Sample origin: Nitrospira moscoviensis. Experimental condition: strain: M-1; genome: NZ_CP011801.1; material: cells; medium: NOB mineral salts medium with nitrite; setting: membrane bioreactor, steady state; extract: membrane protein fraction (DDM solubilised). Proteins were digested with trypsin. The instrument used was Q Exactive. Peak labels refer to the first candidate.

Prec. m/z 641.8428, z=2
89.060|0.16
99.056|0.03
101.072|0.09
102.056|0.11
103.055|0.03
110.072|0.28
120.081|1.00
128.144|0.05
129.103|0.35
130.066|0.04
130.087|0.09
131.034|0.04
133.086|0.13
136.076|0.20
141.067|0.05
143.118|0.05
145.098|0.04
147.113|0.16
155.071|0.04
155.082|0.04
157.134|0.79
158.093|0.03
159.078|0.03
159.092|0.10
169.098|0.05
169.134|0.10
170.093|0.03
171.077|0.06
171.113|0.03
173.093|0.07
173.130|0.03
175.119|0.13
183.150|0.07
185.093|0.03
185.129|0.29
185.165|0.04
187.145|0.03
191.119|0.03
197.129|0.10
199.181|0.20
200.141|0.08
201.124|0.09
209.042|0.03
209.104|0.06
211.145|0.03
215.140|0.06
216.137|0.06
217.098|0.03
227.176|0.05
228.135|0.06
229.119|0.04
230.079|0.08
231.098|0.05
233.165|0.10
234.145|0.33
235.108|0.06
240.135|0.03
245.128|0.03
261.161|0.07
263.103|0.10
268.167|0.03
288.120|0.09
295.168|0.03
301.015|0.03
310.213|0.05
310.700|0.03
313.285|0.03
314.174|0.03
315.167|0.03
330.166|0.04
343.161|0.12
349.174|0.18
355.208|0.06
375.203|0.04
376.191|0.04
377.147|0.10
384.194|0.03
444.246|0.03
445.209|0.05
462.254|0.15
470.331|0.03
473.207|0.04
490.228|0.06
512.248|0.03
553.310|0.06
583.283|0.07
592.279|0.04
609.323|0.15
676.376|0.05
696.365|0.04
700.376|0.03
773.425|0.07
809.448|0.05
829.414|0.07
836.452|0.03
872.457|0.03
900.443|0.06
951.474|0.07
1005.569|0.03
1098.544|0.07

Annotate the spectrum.
- 147.11: y1 +K
- 234.15: y2 +S
- 349.17: y3 +N[Deamidated]
- 462.25: y4 +L
- 609.32: y5 +F
- 836.45: y7 +NL
- 951.47: y8 +D
- 1098.54: y9 +F
- 185.13: b2 +AL
- 129.10: y1-H2O
- 130.09: y1-NH3
- 216.14: y2-H2O
- 444.25: y4-H2O
- 157.13: a2
- 343.16: internal-DNL
- 375.20: internal-NLF
- 377.15: internal-FDN
- 490.23: internal-LFDN
- 120.08: Imm-F

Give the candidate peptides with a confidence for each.
ALFDNLFLN[Deamidated]SK
How sure: very high, 99%

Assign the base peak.
Peak m/z 120.081 -> Imm-F: the immonium ion of phenylalanine.